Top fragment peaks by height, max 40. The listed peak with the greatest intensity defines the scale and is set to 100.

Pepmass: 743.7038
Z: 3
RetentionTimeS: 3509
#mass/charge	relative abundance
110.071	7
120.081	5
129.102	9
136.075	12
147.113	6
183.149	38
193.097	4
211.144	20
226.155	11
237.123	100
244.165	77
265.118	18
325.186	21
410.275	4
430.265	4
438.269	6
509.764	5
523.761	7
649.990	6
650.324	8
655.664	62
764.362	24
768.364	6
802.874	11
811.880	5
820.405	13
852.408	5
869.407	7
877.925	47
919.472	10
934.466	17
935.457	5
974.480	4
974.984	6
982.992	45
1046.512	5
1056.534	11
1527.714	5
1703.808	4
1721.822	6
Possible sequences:
  TYPLNLGNNWHVMM[+15.9949]QAVPK | 0.75
  TYPLNLGNNWHVMMQSVPK | 0.10
The fragments do not clearly separate these candidates.
Observed mass: 2228.090 Da
Assignments (first sequence):
ion	m/z
a2	237.123
y2	244.165
y17^3+	655.664
y15^2+	877.925
y17^2+	982.992
internal PL-28	183.149
y13^2+	764.362
internal PLN	325.186
internal PL	211.144
b2	265.118
y16^2+	934.466
y7	820.405
Imm-Y	136.075
y2-18	226.155
y9	1056.534
y8	919.472
y1-18	129.102
Imm-H	110.071
y15-17^2+	869.407
internal PLNL	438.269
y17-17^2+ 13C	974.984
y1	147.113
y13	1527.714
y17-17^2+	974.480

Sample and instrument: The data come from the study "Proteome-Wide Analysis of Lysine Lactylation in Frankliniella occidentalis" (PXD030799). The sample analysed here came from Frankliniella sp. BIOUG14947-G11. Recorded for this sample: material: whole insect; extract: anti-lactyllysine immunoaffinity enrichment. Digested with trypsin. Instrument and fragmentation method: Q Exactive HF, HCD.